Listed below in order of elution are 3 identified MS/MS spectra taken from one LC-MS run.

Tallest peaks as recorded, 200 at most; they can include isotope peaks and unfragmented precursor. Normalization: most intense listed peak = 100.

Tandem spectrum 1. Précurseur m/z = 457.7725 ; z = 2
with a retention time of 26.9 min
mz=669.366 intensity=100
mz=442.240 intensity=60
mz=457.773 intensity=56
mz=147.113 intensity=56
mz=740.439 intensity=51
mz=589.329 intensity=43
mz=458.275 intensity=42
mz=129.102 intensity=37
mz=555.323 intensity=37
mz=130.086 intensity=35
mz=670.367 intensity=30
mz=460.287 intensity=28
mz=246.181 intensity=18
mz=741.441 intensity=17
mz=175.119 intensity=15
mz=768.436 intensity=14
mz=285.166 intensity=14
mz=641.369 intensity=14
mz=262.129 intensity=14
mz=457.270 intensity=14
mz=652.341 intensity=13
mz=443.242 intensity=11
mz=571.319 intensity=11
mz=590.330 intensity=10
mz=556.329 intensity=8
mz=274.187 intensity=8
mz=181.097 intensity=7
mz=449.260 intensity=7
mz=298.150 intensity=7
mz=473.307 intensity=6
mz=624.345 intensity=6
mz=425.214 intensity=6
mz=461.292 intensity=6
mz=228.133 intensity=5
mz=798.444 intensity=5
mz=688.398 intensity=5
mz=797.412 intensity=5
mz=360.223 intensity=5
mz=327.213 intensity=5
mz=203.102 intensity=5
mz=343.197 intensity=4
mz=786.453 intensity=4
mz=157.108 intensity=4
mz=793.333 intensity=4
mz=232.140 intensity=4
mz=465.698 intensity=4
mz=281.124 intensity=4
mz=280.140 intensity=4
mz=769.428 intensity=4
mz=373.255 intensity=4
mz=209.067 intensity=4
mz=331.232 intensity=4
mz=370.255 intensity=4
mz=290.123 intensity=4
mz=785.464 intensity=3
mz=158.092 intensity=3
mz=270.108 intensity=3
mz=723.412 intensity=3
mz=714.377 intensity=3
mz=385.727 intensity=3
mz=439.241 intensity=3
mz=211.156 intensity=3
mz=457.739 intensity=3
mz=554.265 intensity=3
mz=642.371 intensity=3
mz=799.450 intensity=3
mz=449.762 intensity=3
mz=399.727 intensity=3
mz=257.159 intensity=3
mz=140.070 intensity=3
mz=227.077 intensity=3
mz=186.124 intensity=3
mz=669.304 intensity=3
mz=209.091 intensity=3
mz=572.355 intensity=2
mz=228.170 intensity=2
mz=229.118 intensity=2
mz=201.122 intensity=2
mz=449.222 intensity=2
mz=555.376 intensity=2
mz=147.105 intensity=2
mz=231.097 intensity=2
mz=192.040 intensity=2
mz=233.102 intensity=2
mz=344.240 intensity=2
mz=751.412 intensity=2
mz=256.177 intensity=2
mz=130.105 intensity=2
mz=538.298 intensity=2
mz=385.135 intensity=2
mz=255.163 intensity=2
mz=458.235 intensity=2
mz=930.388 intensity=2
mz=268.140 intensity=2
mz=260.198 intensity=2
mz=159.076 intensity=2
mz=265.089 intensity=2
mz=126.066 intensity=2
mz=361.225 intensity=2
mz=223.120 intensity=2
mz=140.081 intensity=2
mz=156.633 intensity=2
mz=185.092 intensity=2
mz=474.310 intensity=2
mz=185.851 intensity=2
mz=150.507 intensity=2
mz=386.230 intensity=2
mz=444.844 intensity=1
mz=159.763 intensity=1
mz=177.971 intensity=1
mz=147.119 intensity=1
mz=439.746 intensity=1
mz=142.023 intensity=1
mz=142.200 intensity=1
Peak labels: y1+ = 147.113; y2+ = 246.181; y3+ = 360.223; y4+ = 473.307; b2+ = 256.177; b3+ = 327.213; b4+ = 442.240; b5+ = 555.323; b6+ = 669.366; b7+ = 768.436; y1-H2O+ = 129.102; y1-NH3+ = 130.086; y2-H2O+ = 228.170; y3-NH3+ = 343.197; b4-NH3+ = 425.214; b5-NH3+ = 538.298; b6-NH3+ = 652.341; b7-NH3+ = 751.412; a6+ = 641.369; a7+ = 740.439; precursor-NH3++ = 449.260; precursor++ = 457.773; int(DL-CO) = 201.122; int(LN) = 228.133; int(DL) = 229.118; y1-H2O+ M+1 = 130.105; y3+ M+1 = 361.225; b4+ M+1 = 443.242; precursor-NH3++ M+1 = 449.762; precursor++ M+1 = 458.275; y4+ M+1 = 474.310; b5+ M+1 = 556.329; a6+ M+1 = 642.371; b6+ M+1 = 670.367; a7+ M+1 = 741.441
First choice: RVADLNVK - 0.99
Modified residues: none | Calculated mass: 913.5345 Da

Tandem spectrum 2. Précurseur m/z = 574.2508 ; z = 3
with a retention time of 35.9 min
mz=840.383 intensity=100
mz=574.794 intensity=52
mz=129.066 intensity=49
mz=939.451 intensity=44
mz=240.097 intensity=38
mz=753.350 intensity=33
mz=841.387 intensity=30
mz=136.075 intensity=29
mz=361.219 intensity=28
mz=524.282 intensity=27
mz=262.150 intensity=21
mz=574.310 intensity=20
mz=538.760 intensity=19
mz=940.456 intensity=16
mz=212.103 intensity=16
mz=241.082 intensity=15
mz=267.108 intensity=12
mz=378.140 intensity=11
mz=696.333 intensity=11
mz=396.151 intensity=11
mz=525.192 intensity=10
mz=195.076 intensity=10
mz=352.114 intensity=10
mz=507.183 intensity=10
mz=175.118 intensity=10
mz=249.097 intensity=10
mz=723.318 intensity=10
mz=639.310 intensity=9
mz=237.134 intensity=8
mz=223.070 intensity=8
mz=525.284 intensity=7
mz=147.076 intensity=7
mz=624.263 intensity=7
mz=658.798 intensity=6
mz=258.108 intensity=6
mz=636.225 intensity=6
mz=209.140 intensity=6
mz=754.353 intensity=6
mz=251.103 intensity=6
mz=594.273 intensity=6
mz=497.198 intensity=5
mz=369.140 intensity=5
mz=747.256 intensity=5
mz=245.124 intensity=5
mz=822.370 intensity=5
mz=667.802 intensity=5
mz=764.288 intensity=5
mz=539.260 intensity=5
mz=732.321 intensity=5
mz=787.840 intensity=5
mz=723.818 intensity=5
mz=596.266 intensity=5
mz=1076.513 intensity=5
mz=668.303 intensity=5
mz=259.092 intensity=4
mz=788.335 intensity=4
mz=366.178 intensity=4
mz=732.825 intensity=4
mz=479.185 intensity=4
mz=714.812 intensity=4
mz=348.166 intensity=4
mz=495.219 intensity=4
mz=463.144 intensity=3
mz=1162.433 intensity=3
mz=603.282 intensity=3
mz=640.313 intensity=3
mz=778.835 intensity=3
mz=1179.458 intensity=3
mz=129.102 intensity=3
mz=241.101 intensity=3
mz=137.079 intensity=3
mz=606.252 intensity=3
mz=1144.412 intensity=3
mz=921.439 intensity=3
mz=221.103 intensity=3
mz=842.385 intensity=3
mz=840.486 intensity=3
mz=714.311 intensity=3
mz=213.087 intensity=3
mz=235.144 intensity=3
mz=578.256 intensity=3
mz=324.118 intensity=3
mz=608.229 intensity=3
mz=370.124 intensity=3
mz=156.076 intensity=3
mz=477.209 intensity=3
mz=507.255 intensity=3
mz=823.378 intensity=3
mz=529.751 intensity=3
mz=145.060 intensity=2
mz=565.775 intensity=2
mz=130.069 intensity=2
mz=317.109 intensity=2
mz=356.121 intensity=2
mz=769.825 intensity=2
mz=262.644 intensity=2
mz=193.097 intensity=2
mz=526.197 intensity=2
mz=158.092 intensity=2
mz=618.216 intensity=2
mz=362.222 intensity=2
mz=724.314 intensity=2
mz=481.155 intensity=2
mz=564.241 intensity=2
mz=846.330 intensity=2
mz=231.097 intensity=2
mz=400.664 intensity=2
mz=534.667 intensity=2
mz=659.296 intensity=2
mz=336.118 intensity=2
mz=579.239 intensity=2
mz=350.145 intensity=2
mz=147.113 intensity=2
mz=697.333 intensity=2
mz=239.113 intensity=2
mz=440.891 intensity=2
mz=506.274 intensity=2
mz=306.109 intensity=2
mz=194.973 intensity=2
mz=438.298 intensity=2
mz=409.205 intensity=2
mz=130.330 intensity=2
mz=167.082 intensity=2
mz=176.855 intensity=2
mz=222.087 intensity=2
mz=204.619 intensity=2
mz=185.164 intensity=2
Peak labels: y1+ = 175.118; y2+ = 262.150; y3+ = 361.219; y4+ = 524.282; y4++ = 262.644; y5+ = 639.310; y6+ = 696.333; y7+ = 753.350; y8+ = 840.383; y9+ = 939.451; y10+ = 1076.513; y10++ = 538.760; y11++ = 603.282; y12++ = 667.802; y13++ = 732.321; b2+ = 258.108; y1-NH3+ = 158.092; y2-NH3+ = 245.124; y4-H2O+ = 506.274; y4-NH3+ = 507.255; y8-H2O+ = 822.370; y9-H2O+ = 921.439; y10-H2O++ = 529.751; y11-H2O++ = 594.273; y12-H2O++ = 658.798; y13-H2O++ = 723.318; y14-NH3++ = 787.840; b2-H2O+ = 240.097; b2-NH3+ = 241.082; b3-H2O+ = 369.140; b3-NH3+ = 370.124; b6-H2O+ = 764.288; b11-H2O+ = 1179.458; int(SG) = 145.060; int(HV-CO) = 209.140; int(EE-CO) = 231.097; int(HV) = 237.134; int(EH-CO) = 239.113; int(EH-H2O) = 249.097; int(EE) = 259.092; int(EH) = 267.108; int(SGGD) = 317.109; int(GDY) = 336.118; int(EHV-H2O) = 348.166; int(EHV) = 366.178; int(EEH-H2O) = 378.140; int(EEH) = 396.151; int(EEHV) = 495.219; int(EEEH) = 525.192; immonium Y = 136.075; immonium Y M+1 = 137.079; b2-H2O+ M+1 = 241.101; y3+ M+1 = 362.222; y4+ M+1 = 525.284; int(EEEH) M+1 = 526.197; y10++ M+1 = 539.260; y5+ M+1 = 640.313; y12-H2O++ M+1 = 659.296; y12++ M+1 = 668.303; y6+ M+1 = 697.333; y13-H2O++ M+1 = 723.818; y13-H2O++ M+2 = 724.314; y13++ M+1 = 732.825; y7+ M+1 = 754.353; y14-NH3++ M+1 = 788.335; y8-H2O+ M+1 = 823.378; y8+ M+1 = 841.387; y8+ M+2 = 842.385; y9+ M+1 = 940.456
First choice: EQEEEHVSGGDYVSR - 0.99
Modified residues: none | Calculated mass: 1719.7336 Da | Source protein: U3 small nucleolar RNA-associated protein 18 homolog (AXG93_167s1380, A0A176WNC4)

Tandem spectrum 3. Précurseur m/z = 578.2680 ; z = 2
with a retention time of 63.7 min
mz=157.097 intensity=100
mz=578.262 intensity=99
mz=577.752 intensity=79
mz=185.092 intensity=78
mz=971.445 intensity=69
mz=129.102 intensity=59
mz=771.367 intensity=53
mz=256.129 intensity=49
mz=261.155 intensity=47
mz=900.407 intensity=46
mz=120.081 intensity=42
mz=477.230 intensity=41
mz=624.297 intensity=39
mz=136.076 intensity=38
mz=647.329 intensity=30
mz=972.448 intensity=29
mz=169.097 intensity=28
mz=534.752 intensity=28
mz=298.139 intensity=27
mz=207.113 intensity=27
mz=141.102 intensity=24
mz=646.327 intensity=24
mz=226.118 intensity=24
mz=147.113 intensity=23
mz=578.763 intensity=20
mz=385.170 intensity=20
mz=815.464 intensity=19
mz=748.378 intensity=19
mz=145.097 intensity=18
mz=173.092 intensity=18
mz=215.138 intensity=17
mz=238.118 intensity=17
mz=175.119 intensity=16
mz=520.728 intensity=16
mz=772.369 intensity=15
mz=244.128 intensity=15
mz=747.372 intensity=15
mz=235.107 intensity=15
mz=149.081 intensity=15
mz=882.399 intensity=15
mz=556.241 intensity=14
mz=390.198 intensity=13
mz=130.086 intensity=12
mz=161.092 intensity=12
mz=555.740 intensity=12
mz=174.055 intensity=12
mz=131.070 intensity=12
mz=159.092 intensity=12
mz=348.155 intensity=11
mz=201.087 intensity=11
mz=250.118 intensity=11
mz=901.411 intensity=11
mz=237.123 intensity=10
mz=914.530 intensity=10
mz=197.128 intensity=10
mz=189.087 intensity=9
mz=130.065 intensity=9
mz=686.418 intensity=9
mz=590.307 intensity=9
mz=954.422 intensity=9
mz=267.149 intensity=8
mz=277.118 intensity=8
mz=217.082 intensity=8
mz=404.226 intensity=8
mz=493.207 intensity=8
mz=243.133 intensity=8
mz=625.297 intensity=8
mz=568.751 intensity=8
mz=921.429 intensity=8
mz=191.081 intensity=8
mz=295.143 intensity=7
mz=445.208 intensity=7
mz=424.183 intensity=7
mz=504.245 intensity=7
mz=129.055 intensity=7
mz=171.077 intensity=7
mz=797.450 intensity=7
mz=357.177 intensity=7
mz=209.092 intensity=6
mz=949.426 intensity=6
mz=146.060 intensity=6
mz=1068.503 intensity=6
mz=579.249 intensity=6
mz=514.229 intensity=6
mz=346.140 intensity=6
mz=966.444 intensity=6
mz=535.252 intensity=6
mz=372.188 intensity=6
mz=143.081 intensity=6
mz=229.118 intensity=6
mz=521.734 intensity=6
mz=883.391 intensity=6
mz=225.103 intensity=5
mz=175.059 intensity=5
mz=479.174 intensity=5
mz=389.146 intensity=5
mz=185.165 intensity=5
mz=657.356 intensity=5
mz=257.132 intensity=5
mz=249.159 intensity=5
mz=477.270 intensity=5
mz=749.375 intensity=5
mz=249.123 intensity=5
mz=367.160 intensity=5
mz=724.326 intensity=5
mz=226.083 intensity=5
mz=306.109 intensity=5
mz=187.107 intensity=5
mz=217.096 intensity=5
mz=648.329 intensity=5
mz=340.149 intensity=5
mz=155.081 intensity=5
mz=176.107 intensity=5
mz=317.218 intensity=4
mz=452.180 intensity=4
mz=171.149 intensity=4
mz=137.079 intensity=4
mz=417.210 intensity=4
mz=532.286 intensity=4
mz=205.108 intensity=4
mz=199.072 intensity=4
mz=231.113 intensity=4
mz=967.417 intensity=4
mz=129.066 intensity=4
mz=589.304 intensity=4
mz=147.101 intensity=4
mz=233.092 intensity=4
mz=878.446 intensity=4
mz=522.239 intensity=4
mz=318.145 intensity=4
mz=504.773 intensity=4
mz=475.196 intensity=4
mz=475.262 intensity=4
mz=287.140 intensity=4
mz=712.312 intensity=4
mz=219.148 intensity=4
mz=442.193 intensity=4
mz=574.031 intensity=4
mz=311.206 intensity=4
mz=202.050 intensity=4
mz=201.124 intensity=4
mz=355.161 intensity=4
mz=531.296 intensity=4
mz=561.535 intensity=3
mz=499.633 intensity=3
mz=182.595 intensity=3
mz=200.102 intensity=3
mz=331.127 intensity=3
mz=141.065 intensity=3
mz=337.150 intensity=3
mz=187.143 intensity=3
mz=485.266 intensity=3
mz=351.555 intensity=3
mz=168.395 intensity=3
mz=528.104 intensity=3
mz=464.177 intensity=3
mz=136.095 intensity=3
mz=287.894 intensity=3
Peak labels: y1+ = 147.113; y2+ = 261.155; y3+ = 390.198; y4+ = 477.230; y5+ = 624.297; y6+ = 771.367; y7+ = 900.407; y8+ = 971.445; y9+ = 1068.503; y9++ = 534.752; b2+ = 185.092; b3+ = 256.129; b4+ = 385.170; y1-H2O+ = 129.102; y1-NH3+ = 130.086; y2-NH3+ = 244.128; y3-H2O+ = 372.188; y7-H2O+ = 882.399; y7-NH3++ = 442.193; y8-NH3+ = 954.422; b3-H2O+ = 238.118; b4-H2O+ = 367.160; b5-H2O+ = 514.229; a2+ = 157.097; a4+ = 357.177; int(PA-CO) = 141.102; int(PA) = 169.097; int(AE-CO) = 173.092; int(SE-CO) = 189.087; int(SE-H2O) = 199.072; int(AE) = 201.087; int(FS-CO) = 207.113; int(SE) = 217.082; int(FS-H2O) = 217.096; int(FS) = 235.107; int(EF-CO) = 249.123; int(FF-CO) = 267.149; int(EF) = 277.118; int(FF) = 295.143; int(PAE) = 298.139; int(AEF) = 348.155; int(EFF) = 424.183; int(PAEF) = 445.208; immonium F = 120.081; b3+ M+1 = 257.132; y9++ M+1 = 535.252; y5+ M+1 = 625.297; y6+ M+1 = 772.369; y7+ M+1 = 901.411; y8+ M+1 = 972.448
First choice: SPAEFFSENK - 0.99
Modified residues: none | Calculated mass: 1154.5244 Da | Source protein: DNA topoisomerase 6 subunit B (TOP6B, A0A176WA82)

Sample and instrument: The sample is from Marchantia polymorpha. Digestion protease: trypsin. MS instrument: Orbitrap Exploris 480 | fragmentation: HCD.